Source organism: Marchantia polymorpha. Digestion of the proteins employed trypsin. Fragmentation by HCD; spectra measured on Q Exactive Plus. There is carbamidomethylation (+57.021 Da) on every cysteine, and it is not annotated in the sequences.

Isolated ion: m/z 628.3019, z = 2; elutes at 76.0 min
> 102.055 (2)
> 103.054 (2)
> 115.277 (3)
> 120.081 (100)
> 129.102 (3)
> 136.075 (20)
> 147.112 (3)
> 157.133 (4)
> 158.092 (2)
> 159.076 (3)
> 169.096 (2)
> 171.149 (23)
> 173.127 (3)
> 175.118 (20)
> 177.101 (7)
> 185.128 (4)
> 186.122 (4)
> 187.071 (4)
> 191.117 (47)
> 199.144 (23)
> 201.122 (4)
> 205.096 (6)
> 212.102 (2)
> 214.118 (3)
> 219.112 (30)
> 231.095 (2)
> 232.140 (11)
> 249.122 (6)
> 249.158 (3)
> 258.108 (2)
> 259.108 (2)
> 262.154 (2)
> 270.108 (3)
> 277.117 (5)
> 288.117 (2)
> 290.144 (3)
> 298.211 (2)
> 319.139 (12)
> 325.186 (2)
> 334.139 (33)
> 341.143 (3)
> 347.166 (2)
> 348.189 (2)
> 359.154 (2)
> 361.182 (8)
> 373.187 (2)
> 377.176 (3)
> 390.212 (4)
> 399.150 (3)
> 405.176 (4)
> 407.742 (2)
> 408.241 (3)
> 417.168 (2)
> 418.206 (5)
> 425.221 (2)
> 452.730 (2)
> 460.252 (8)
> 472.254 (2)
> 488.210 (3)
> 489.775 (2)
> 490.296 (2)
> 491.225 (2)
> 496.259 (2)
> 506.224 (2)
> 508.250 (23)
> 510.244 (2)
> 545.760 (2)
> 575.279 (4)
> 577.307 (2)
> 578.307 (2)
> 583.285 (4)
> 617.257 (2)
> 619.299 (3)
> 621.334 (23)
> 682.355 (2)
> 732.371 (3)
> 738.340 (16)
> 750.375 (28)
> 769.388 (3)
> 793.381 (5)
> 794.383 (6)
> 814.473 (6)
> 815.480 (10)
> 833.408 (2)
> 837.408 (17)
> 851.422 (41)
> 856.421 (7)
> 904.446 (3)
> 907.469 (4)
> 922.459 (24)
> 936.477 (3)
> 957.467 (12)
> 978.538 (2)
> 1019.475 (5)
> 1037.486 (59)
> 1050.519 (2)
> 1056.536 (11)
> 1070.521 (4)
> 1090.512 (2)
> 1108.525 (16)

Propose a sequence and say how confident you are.
1. FADATEIFADR: 0.99

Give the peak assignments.
120.08 -> F immonium, 1037.49 -> y9, 191.12 -> a2, 851.42 -> y7, 334.14 -> b3, 219.11 -> b2, 750.38 -> y6, 922.46 -> y8, 621.33 -> y5, 508.25 -> y4, 175.12 -> y1, 1108.53 -> y10, 361.18 -> y3, 1019.48 -> y9-18, 405.18 -> b4, 187.07 -> int. AD, 619.30 -> precursor-18^2, 270.11 -> int. DAT-18, 904.45 -> y8-18, 290.14 -> y2, 732.37 -> y6-18, 488.21 -> b5-18, 159.08 -> int. AD-28, 617.26 -> b6-18, 258.11 -> int. ADA, 491.23 -> y4-17, 510.24 -> y9-18^2, 545.76 -> y10-18^2, 1090.51 -> y10-18, 102.06 -> E immonium, 452.73 -> y8-18^2, 506.22 -> b5, 359.15 -> int. ADAT, 833.41 -> y7-18, 288.12 -> int. DAT, 158.09 -> y1-17, 231.10 -> int. TE

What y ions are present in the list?
y1, y2, y3, y4, y5, y6, y7, y8, y9 and y10.

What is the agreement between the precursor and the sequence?
The deviation from the calculated m/z of 628.3013 is +0.9 ppm.

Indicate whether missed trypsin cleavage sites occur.
Count: 0.

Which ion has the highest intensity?
Peak at m/z 120.081, assigned F immonium: the immonium ion of phenylalanine.